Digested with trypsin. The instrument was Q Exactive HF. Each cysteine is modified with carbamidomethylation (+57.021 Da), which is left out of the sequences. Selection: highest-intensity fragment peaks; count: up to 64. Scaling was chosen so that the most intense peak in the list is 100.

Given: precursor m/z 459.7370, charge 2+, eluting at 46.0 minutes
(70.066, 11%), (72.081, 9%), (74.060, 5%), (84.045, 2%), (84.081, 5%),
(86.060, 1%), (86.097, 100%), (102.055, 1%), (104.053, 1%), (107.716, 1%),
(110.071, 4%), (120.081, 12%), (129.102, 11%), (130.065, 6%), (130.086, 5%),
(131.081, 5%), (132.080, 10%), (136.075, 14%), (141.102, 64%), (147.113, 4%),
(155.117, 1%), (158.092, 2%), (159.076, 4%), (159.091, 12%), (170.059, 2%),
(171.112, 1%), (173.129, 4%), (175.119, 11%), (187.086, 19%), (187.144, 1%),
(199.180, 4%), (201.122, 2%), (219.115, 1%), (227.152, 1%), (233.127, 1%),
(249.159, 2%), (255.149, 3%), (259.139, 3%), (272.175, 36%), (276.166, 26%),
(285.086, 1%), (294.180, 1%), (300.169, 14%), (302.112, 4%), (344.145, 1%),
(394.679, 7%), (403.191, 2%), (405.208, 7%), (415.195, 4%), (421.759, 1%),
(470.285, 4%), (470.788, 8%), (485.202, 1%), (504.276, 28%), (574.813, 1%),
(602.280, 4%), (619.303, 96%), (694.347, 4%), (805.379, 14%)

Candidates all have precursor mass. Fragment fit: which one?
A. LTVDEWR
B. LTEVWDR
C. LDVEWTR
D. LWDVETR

(D)
Matched b and y fragment ions: 3 for A, 3 for B, 4 for C and 9 for D.

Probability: 99%
Fragment assignments:
72.081  imm(V)
74.060  imm(T)
84.045  imm(E-H2O)
86.097  imm(L/I)
102.055  imm(E)
158.092  y1-NH3+
159.091  imm(W)
175.119  y1+
259.139  y2-NH3+
272.175  a2+
276.166  y2+
300.169  b2+
302.112  internal WD
344.145  internal DVE
394.679  y6-NH3++
403.191  y6++
405.208  y3+
415.195  b3+
504.276  y4+
602.280  y5-NH3+
619.303  y5+
805.379  y6+